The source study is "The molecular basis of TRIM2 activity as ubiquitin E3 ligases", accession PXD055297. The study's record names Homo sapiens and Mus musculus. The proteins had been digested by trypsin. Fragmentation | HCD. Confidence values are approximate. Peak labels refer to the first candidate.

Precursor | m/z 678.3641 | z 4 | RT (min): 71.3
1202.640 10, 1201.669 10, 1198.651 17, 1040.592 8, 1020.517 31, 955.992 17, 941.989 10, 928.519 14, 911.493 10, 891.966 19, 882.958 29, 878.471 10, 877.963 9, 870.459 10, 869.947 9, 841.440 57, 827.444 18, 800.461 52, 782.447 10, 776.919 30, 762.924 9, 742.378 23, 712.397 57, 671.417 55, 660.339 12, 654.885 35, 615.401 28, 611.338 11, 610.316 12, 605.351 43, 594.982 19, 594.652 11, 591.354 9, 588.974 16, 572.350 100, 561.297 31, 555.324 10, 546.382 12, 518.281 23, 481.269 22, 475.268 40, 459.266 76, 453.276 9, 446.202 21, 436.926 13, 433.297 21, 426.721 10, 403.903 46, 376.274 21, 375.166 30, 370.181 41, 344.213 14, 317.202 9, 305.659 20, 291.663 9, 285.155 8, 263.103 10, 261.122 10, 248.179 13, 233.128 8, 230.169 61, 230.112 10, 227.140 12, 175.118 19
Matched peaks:
- 175.118: y_1
- 459.266: y_4
- 572.350: y_5
- 671.417: y_6
- 800.461: y_7
- 928.519: y_8
- 344.213: b_1
- 481.269: b_2
- 610.316: b_3
- 305.659: b_3²⁺
- 370.181: b_4²⁺
- 426.721: b_5²⁺
- 605.351: b_6²⁺
- 403.903: b_6³⁺
- 654.885: b_7²⁺
- 436.926: b_7³⁺
- 712.397: b_8²⁺
- 475.268: b_8³⁺
- 776.919: b_9²⁺
- 518.281: b_9³⁺
- 841.440: b_10²⁺
- 561.297: b_10³⁺
- 891.966: b_11²⁺
- 594.982: b_11³⁺
- 955.992: b_12²⁺
- 1020.517: b_13²⁺
- 555.324: y_5-NH3
- 782.447: y_7-H2O
- 911.493: y_8-NH3
- 742.378: y_13-H2O²⁺
- 882.958: b_11-H2O²⁺
- 453.276: a_2
- 230.112: TQ internal
- 285.155: LGN internal
- 230.169: cleaved tag
ID: (+229.16)-NHEELK(+229.16)VDEETQEVLGNLR
ID confidence: confident
Modifications: a TMT 6/10/11-plex tag on the N-terminus and a TMT 6/10/11-plex tag on K6
Calculated monoisotopic mass: 2709.4339 Da
Precursor mass error: -2.4 ppm
Intensity explained: 74%
Bond coverage: 16 of 18
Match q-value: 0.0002
Species: Mus musculus
Precursor neutral mass: 2709.427 Da